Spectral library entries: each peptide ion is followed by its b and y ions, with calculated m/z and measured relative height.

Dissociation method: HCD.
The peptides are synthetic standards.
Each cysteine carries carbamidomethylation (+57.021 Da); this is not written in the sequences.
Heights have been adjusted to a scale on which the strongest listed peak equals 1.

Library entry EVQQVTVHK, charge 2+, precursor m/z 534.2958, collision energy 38
    147.113  0.35 = y1
    229.118  0.13 = b2
    284.172  1.00 = y2
    357.177  0.07 = b3
    383.240  0.25 = y3
    484.288  0.72 = y4
    583.356  0.49 = y5
    711.415  0.36 = y6
    839.473  0.24 = y7

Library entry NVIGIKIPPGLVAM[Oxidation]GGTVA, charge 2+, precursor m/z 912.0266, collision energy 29
    189.123  0.05 = y2
    214.119  0.51 = b2
    327.203  0.22 = b3
    384.224  0.37 = b4
    404.214  0.01 = y5
    495.311  0.03 = b10^2+
    497.308  0.29 = b5
    551.249  0.03 = y6
    551.853  0.09 = b11^2+
    601.387  0.16 = b12^2+
    625.403  0.12 = b6
    636.906  0.14 = b13^2+
    710.423  0.05 = b14^2+
    738.487  1.00 = b7
    738.934  0.03 = b15^2+
    767.445  0.05 = b16^2+
    817.969  0.03 = b17^2+
    835.540  0.08 = b8
    1085.566  0.43 = y12
    1102.698  0.19 = b11
    1201.767  0.26 = b12
    1272.804  0.14 = b13
    1326.745  0.02 = y14
    1419.839  0.04 = b14
    1496.850  0.04 = y16

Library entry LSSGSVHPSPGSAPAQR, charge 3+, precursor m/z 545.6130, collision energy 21
    201.123  0.27 = b2
    236.137  0.03 = y4^2+
    392.209  0.09 = y8^2+
    471.267  0.10 = y4
    484.251  0.08 = y10^2+
    552.781  0.04 = y11^2+
    582.786  0.03 = b13^2+
    674.342  0.11 = y14^2+
    717.858  1.00 = y15^2+
    761.374  0.42 = y16^2+
    783.411  0.05 = y8

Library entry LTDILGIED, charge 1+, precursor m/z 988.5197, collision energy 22
    215.139  0.01 = b2
    263.087  0.03 = y2
    330.166  0.06 = b3
    376.171  0.01 = y3
    433.193  0.03 = y4
    443.250  0.31 = b4
    546.277  0.28 = y5
    556.334  0.37 = b5
    613.356  0.61 = b6
    659.361  0.05 = y6
    726.440  1.00 = b7
    774.388  0.03 = y7
    855.482  0.36 = b8
    875.436  0.01 = y8

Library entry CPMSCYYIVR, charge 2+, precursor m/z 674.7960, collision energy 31
    175.119  0.17 = y1
    258.091  0.13 = b2
    274.187  0.10 = y2
    387.271  0.13 = y3
    389.131  0.42 = b3
    437.218  0.01 = y6^2+
    476.163  0.06 = b4
    480.734  0.01 = y7^2+
    546.254  0.01 = y8^2+
    550.335  0.19 = y4
    594.781  0.35 = y9^2+
    636.194  0.01 = b5
    713.398  0.26 = y5
    873.429  0.40 = y6
    960.461  1.00 = y7
    962.320  0.01 = b7
    1091.501  0.59 = y8
    1188.554  0.14 = y9

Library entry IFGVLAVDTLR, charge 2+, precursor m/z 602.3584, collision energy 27
    175.119  0.02 = y1
    261.160  0.39 = b2
    288.203  0.01 = y2
    318.181  0.46 = b3
    389.251  0.42 = y3
    394.237  0.02 = y7^2+
    417.250  0.24 = b4
    443.771  0.01 = y8^2+
    472.282  0.01 = y9^2+
    504.278  0.13 = y4
    530.334  0.04 = b5
    545.816  0.04 = y10^2+
    601.371  0.03 = b6
    603.346  0.27 = y5
    674.383  0.63 = y6
    700.439  0.01 = b7
    787.467  1.00 = y7
    886.536  0.09 = y8
    943.557  0.95 = y9
    1090.625  0.14 = y10

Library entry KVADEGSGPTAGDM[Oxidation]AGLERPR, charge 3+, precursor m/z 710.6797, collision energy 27
    175.119  0.02 = y1
    214.640  0.05 = y3^2+
    228.171  0.08 = b2
    272.172  0.03 = y2
    299.208  0.04 = b3
    414.235  0.11 = b4
    473.250  0.15 = y8^2+
    543.277  0.04 = b5
    559.275  0.01 = y10^2+
    600.299  0.01 = b6
    687.331  0.03 = b7
    693.843  0.07 = y13^2+
    702.309  0.04 = b15^2+
    722.354  0.11 = y14^2+
    744.352  0.01 = b8
    765.870  0.07 = y15^2+
    794.381  0.31 = y16^2+
    858.902  0.41 = y17^2+
    916.416  0.24 = y18^2+
    929.934  0.03 = b19^2+
    945.493  0.03 = y8
    951.934  1.00 = y19^2+
    1001.468  0.43 = y20^2+
    1185.538  0.06 = b13

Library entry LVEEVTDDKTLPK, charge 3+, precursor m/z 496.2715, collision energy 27
    147.113  0.02 = y1
    213.160  0.24 = b2
    244.166  0.24 = y2
    293.700  0.01 = y5^2+
    342.202  0.02 = b3
    351.213  0.06 = y6^2+
    357.250  0.02 = y3
    408.727  0.01 = y7^2+
    458.297  0.01 = y4
    459.251  0.08 = y8^2+
    471.245  0.02 = b4
    508.785  0.16 = y9^2+
    573.306  0.17 = y10^2+
    586.392  0.03 = y5
    622.324  0.68 = b11^2+
    637.827  1.00 = y11^2+
    687.362  0.36 = y12^2+
    701.419  0.03 = y6
    816.446  0.07 = y7
    917.494  0.19 = y8
    1016.562  0.07 = y9
    1130.558  0.02 = b10
    1145.605  0.02 = y10

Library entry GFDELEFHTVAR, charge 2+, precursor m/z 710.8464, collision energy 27
    175.119  0.13 = y1
    205.097  0.15 = b2
    246.156  0.12 = y2
    320.124  0.29 = b3
    345.224  0.13 = y3
    365.703  0.02 = y6^2+
    430.225  0.03 = y7^2+
    446.272  0.36 = y4
    449.167  0.29 = b4
    486.767  0.17 = y8^2+
    551.288  0.36 = y9^2+
    562.251  0.10 = b5
    583.331  0.55 = y5
    608.801  0.58 = y10^2+
    682.336  0.16 = y11^2+
    691.293  0.12 = b6
    730.399  0.80 = y6
    838.362  0.07 = b7
    859.442  1.00 = y7
    972.526  0.46 = y8
    975.421  0.15 = b8
    1076.468  0.07 = b9
    1101.569  0.17 = y9
    1175.537  0.06 = b10
    1216.596  0.31 = y10
    1246.574  0.07 = b11

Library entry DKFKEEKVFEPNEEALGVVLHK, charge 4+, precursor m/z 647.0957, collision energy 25
    147.113  0.08 = y1
    244.129  0.02 = b2
    284.172  0.03 = y2
    326.711  0.04 = y6^2+
    383.253  0.06 = y7^2+
    397.256  0.05 = y3
    418.771  0.06 = y8^2+
    496.324  0.05 = y4
    502.774  0.07 = b8^2+
    540.935  0.04 = b13^3+
    576.308  0.03 = b9^2+
    583.949  0.09 = b14^3+
    595.393  0.05 = y5
    607.628  0.07 = b15^3+
    640.830  0.05 = b10^2+
    646.683  1.00 = y17^3+
    652.414  0.33 = y6
    746.378  0.05 = b12^2+
    791.417  0.04 = y14^2+
    810.899  0.08 = b13^2+
    813.757  0.04 = b21^3+
    836.535  0.07 = y8
    875.420  0.19 = b14^2+
    910.939  0.26 = b15^2+
    967.481  0.04 = b16^2+
    995.991  0.04 = b17^2+

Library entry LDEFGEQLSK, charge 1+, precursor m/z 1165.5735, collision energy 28
    234.145  0.11 = y2
    347.229  0.18 = y3
    358.161  0.16 = b3
    475.287  0.71 = y4
    505.229  0.14 = b4
    562.251  0.08 = b5
    604.330  0.27 = y5
    661.352  0.58 = y6
    691.293  0.38 = b6
    808.420  0.47 = y7
    819.352  0.88 = b7
    932.436  0.62 = b8
    937.463  1.00 = y8
    1019.468  0.15 = b9
    1052.490  0.14 = y9

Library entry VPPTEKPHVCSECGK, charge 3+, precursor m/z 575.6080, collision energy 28
    147.113  0.01 = y1
    197.128  0.13 = b2
    204.134  0.01 = y2
    364.165  0.01 = y3
    420.173  0.01 = y7^2+
    443.743  0.02 = b8^2+
    493.208  0.01 = y4
    537.229  0.02 = y9^2+
    580.240  0.01 = y5
    601.276  0.01 = y10^2+
    665.798  0.02 = y11^2+
    716.321  0.05 = y12^2+
    740.270  0.03 = y6
    764.848  1.00 = y13^2+
    813.374  0.08 = y14^2+
    839.339  0.02 = y7
    976.398  0.01 = y8
    1073.450  0.07 = y9
    1201.545  0.01 = y10

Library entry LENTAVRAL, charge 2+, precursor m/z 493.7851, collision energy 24
    132.102  0.02 = y1
    203.139  0.03 = y2
    243.134  0.63 = b2
    315.700  0.01 = y6^2+
    357.177  0.10 = b3
    359.240  0.14 = y3
    372.722  0.07 = y7^2+
    392.719  0.03 = b7^2+
    428.238  0.07 = b8^2+
    437.243  0.05 = y8^2+
    458.225  0.07 = b4
    458.309  0.28 = y4
    529.262  0.05 = b5
    529.346  0.31 = y5
    628.330  0.02 = b6
    630.393  0.23 = y6
    744.436  1.00 = y7
    784.431  0.03 = b7
    855.468  0.04 = b8
    873.479  0.14 = y8

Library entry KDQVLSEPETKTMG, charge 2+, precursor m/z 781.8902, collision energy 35
    207.080  0.22 = y2
    244.129  0.75 = b2
    308.127  0.24 = y3
    372.188  0.41 = b3
    436.222  0.71 = y4
    471.256  0.59 = b4
    537.270  0.45 = y5
    564.283  0.02 = b10^2+
    584.340  0.69 = b5
    628.330  0.06 = b11^2+
    660.329  0.04 = y12^2+
    666.313  0.05 = y6
    671.372  0.23 = b6
    678.854  0.58 = b12^2+
    744.374  0.10 = b13^2+
    763.365  0.89 = y7
    800.415  1.00 = b7
    892.408  0.07 = y8
    897.468  0.04 = b8
    979.440  0.22 = y9
    1026.510  0.36 = b9
    1092.524  0.22 = y10
    1127.558  0.26 = b10
    1191.593  0.06 = y11
    1255.653  0.07 = b11
    1434.678  0.03 = y13